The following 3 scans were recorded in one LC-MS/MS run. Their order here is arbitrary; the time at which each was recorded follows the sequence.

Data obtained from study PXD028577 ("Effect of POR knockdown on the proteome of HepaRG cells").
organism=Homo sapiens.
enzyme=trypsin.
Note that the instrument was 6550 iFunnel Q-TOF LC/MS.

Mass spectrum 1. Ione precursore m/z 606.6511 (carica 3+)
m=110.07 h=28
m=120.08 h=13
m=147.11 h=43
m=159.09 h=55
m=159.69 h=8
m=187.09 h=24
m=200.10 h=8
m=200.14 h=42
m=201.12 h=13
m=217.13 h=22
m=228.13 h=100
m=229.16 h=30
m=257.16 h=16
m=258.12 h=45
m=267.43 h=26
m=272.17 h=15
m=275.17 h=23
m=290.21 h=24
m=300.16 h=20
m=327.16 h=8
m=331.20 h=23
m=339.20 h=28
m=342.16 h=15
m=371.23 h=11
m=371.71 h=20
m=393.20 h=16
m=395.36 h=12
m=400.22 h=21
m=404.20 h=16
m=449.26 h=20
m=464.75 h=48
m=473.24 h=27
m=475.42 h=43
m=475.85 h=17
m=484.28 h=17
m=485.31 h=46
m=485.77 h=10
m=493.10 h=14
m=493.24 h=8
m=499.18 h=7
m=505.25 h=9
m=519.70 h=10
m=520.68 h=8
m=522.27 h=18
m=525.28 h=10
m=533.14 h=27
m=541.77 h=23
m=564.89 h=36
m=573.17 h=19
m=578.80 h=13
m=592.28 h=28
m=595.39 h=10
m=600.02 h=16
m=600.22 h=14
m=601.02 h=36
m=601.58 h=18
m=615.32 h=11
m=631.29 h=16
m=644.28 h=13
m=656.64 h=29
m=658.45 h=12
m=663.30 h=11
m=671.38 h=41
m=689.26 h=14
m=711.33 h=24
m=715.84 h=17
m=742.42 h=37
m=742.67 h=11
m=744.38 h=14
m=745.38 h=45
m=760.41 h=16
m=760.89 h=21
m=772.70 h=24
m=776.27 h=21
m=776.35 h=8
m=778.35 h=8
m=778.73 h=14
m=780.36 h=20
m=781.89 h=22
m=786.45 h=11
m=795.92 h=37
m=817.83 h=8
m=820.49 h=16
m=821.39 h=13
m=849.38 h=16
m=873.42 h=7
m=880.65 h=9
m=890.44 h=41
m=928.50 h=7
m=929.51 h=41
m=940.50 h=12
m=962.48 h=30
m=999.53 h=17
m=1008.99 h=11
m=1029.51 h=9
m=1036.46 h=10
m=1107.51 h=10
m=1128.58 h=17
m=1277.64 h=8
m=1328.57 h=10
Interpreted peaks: imm(F) 120.08; y1 147.11; imm(W) 159.09; a2 200.14; b2 228.13; internal PIQ 339.20; y3-NH3 371.23; y6^2 371.71; y7^2 464.75; y4 485.31; b5-H2O 525.28; internal PFFEA 592.28; y5 671.38; y6 742.42; internal PFFEAW 778.35; y13^2 795.92; b8-NH3 873.42; b8 890.44; y7 928.50; y8 999.53; y9 1128.58
Ranking:
- NLAPFFEAWAWPIQK | 99%
tR = 50.4 min

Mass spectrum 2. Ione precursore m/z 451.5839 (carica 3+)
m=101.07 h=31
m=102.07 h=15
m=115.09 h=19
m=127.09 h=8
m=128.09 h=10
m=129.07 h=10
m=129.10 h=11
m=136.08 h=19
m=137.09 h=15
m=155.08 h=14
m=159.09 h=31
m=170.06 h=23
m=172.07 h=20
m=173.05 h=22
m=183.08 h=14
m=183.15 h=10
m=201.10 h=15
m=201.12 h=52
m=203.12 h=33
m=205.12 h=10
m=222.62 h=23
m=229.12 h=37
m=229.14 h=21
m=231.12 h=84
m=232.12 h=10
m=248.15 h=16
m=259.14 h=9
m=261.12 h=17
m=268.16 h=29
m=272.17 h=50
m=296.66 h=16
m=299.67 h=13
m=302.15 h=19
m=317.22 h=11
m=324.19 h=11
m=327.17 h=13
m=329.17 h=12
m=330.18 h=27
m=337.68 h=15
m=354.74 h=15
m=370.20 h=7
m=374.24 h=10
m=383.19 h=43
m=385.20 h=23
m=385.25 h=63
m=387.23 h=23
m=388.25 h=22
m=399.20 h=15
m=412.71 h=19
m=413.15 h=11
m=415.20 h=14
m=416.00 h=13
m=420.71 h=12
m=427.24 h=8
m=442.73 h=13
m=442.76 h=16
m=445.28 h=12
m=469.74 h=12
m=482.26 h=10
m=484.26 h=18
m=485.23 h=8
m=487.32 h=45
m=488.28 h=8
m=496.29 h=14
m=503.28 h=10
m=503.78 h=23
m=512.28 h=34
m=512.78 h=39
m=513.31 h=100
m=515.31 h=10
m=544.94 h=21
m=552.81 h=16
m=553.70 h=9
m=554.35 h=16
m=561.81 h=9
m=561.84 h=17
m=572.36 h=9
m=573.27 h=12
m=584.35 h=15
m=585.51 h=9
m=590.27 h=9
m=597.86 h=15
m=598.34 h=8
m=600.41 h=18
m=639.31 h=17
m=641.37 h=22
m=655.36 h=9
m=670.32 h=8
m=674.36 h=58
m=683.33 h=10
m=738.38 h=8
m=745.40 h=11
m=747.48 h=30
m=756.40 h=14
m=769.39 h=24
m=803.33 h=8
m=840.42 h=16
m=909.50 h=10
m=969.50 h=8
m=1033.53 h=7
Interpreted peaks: imm(Q) 101.07; a2 203.12; b2 231.12; internal PGL 268.16; y2 272.17; b3 330.18; internal GAQI 370.20; internal PGLD 383.19; y3 385.25; b4 427.24; b5 484.26; y4-NH3 496.29; y10-H2O^2 503.28; y10^2 512.28; y10^2 M+1 512.78; y4 513.31; y11-H2O^2 552.81; y11^2 561.81; y5 584.35; y6 641.37; y7-H2O 738.38; y7 756.40; b8 769.39; b9 840.42
Ranking:
- MVVPGLDGAQIPR | 99%
tR = 31.4 min

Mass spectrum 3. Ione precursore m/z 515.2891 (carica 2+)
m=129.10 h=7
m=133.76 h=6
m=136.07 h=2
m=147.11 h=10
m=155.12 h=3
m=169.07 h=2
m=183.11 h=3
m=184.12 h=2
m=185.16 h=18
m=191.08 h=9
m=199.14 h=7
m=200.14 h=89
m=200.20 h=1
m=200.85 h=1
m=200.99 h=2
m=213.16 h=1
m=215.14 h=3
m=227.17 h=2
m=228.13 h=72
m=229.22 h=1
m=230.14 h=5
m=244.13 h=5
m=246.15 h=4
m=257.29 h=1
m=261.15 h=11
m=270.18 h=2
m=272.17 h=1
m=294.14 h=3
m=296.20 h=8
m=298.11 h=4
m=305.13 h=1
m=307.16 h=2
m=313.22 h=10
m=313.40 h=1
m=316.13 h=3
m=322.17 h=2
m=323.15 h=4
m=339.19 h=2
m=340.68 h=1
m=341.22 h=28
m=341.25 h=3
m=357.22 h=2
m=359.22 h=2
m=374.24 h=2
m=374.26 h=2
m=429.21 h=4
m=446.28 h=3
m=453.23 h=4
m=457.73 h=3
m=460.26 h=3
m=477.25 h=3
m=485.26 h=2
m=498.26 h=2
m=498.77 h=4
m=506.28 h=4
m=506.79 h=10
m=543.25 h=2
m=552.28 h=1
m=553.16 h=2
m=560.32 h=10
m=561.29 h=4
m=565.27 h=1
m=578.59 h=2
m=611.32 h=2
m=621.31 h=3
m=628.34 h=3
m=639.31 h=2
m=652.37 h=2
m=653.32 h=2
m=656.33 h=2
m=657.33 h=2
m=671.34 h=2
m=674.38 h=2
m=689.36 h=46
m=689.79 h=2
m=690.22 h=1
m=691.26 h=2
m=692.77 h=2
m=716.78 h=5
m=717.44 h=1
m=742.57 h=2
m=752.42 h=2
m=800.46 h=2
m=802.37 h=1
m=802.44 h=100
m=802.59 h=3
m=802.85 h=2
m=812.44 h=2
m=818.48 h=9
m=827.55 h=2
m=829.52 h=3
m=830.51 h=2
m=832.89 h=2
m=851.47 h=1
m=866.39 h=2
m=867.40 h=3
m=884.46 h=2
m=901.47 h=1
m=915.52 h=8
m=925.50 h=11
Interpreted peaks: y1-H2O 129.10; y1 147.11; a2 200.14; internal LI 227.17; b2 228.13; y2-NH3 244.13; y2 261.15; a3 313.22; internal EW 316.13; b3 341.22; y3 374.24; internal IEW 429.21; b4-NH3 453.23; precursor-H2O^2 506.28; internal EWLN 543.25; y4 560.32; a5 628.34; b5-NH3 639.31; b5 656.33; y5-H2O 671.34; y5 689.36; y6 802.44; y7 915.52
Ranking:
- NLIEWLNK | 99%
tR = 33.6 min